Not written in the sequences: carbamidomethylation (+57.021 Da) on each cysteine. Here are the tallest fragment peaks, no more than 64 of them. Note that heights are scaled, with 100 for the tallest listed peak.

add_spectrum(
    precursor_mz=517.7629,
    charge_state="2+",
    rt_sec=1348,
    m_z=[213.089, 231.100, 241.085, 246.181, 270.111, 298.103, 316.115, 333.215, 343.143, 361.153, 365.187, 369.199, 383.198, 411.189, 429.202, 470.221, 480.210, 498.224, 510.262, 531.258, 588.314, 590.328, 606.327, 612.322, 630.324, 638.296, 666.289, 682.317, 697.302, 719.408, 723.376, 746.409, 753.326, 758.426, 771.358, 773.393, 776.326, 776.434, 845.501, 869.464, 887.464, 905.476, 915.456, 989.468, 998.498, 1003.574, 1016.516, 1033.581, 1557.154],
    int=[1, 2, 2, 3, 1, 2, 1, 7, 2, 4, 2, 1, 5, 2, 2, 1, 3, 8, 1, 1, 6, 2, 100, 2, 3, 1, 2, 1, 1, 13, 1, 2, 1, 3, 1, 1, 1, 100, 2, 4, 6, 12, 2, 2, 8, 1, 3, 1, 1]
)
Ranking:
1) EEGLSWSVK: 99%
Modifications: none | Elemental formula: C46H71N11O16 | Calculated mass: 1033.5080 Da | Mass error: +3.1 ppm | Share of listed intensity explained: 81% | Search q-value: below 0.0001 | Stretches of unproven order: S5-W6, V8-K9
Assignments: 231.100 (a2) | 241.085 (b2-H2O) | 246.181 (y2) | 298.103 (b3-H2O) | 316.115 (b3) | 333.215 (y3) | 343.143 (int(SWS-H2O)) | 361.153 (int(SWS)) | 411.189 (b4-H2O) | 429.202 (b4) | 498.224 (b5-H2O) | 588.314 (y5-H2O) | 606.327 (y5) | 719.408 (y6) | 758.426 (y7-H2O) | 776.434 (y7) | 887.464 (y8-H2O) | 905.476 (y8)

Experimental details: The sample was taken from Phytophthora nicotianae. Conditions of this sample: material: zoospore flagella membrane fraction; time: zoospore stage; medium: V8 liquid medium, then 2% water agar for 7 days, zoospores released in water; extract: membrane-enriched (Mem-PER), SDS-PAGE gel band in-gel tryptic digest. The enzyme used for digestion was trypsin. The instrument in this experiment was timsTOF Pro.